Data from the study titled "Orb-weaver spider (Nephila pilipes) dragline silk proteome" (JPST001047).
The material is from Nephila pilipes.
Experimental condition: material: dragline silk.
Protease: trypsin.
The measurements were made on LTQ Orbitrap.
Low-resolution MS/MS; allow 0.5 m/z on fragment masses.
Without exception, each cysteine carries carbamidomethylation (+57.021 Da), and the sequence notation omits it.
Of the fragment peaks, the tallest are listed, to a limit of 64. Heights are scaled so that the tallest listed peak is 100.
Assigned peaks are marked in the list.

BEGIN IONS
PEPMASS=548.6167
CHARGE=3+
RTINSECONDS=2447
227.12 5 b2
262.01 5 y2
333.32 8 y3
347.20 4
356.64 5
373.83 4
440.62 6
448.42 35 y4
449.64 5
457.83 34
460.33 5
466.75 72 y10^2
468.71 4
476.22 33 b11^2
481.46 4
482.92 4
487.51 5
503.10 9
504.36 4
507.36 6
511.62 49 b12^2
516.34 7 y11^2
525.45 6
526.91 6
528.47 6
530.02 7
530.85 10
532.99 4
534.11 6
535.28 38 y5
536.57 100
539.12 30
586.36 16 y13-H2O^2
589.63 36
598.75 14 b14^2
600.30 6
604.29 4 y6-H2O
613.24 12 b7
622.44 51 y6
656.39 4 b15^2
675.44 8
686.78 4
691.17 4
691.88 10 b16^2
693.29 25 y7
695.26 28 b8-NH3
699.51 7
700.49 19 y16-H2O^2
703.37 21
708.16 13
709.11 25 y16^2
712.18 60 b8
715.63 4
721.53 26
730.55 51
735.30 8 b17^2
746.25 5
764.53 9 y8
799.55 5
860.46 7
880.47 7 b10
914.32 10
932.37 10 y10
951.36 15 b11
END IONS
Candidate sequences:
- ILGGNSAVPAAASSDASR	0.99
Modified residues: none
Precursor mass error: +0.5 ppm
Intensity explained: 54%
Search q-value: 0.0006
Species: Nephila pilipes